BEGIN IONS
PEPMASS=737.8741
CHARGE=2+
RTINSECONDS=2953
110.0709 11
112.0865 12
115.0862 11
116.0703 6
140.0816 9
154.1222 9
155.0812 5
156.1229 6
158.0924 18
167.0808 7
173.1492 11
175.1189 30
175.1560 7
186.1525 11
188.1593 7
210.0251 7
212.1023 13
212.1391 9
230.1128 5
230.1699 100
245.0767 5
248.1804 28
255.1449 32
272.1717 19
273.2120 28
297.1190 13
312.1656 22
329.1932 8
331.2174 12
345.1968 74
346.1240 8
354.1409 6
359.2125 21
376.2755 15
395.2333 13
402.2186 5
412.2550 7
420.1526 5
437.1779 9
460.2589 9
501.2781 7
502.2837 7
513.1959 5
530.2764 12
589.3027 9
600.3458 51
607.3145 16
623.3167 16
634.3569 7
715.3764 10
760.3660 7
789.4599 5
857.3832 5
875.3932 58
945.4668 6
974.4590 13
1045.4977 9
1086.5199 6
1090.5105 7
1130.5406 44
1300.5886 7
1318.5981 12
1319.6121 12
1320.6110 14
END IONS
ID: (tmt)-N(deam)GQTEDVATGPR
Chance of being right: 0.90
Could also be: nothing close
Modifications: a TMT 6/10/11-plex tag on the N-terminus and deamidation on N1
Molecular formula: C57[13C]4H100N17[15N]O24
Explained intensity: 60%
Cleavages seen: 10 of 11
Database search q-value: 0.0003
Protein match: Biorientation of chromosomes in cell division protein 1-like 1 (BOD1L1, Q8NFC6)
Position in protein: 1499-1510
Residues whose order the peaks leave open: T4-E5
Peak annotations: y(1)+ 175.1189 | y(2)+ 272.1717 | y(3)+ 329.1932 | y(5)+ 501.2781 | y(6)+ 600.3458 | y(7)+ 715.3764 | y(9)+ 945.4668 | y(11)+ 1130.5406 | b(1)+ 345.1968 | b(2)+ 402.2186 | b(3)+ 530.2764 | b(5)+ 760.3660 | b(6)+ 875.3932 | b(7)+ 974.4590 | b(8)+ 1045.4977 | y(1)-NH3+ 158.0924 | y(2)-NH3+ 255.1449 | y(3)-NH3+ 312.1656 | b(6)-H2O+ 857.3832 | a(3)+ 502.2837 | int GP 155.0812 | int QT-H2O 212.1023 | int QT 230.1128 | int ED 245.0767 | int TED 346.1240 | immonium R-NH3 112.0865 | tag ion 230.1699

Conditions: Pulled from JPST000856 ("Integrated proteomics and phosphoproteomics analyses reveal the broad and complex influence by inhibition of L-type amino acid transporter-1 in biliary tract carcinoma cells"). The sample is from Homo sapiens. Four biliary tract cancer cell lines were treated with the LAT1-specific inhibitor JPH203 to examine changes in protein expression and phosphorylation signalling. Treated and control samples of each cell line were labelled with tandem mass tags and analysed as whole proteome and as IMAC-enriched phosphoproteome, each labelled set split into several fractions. Experimental condition: strain: KKU-055; material: biliary tract cancer cells; extract: whole proteome. Enzyme used for proteolysis: trypsin. Mass spectrometer used: Q Exactive.